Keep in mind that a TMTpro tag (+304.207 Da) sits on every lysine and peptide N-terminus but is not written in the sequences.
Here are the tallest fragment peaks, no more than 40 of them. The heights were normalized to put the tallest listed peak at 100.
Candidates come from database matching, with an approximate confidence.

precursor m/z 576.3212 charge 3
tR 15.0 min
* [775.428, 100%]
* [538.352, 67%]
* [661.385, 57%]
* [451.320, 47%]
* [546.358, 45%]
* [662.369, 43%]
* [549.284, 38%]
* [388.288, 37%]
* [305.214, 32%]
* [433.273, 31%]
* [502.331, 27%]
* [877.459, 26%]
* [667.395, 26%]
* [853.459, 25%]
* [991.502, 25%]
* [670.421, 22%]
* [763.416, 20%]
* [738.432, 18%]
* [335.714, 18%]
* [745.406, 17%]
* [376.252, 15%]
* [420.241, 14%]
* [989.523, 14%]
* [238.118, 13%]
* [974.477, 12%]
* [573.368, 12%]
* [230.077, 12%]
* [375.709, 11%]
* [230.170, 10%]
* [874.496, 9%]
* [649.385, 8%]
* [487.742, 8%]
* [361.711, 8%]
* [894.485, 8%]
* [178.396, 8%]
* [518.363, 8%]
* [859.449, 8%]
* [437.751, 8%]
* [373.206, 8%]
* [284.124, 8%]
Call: AGLDNVDAESK
Est. probability: 99%
Matched intensity: 56%
Bonds covered: 10 of 10
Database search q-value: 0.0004
Source protein: Eukaryotic translation initiation factor 2 subunit beta (SUI3, P09064)
Protein positions: 103-113
Order taken from the database: none
Matched peaks:
| m/z | ion |
|---|---|
| 451.320 | y1 |
| 538.352 | y2 |
| 667.395 | y3 |
| 738.432 | y4 |
| 853.459 | y5 |
| 376.252 | b1 |
| 433.273 | b2 |
| 546.358 | b3 |
| 661.385 | b4 |
| 775.428 | b5 |
| 874.496 | b6 |
| 989.523 | b7 |
| 649.385 | y3-H2O |
| 518.363 | a3 |
| 230.077 | DN internal |
| 305.214 | cleaved tag |

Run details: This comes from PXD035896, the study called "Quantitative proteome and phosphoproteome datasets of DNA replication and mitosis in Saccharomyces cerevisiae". The sample was prepared from Saccharomyces cerevisiae. Experimental condition: strain: W303; material: cells; genotype: wild type; medium: YEPD (yeast extract, peptone, glucose); method: TMT isobaric labelling. Digestion of the proteins employed trypsin. The technique used to fragment the peptides was HCD.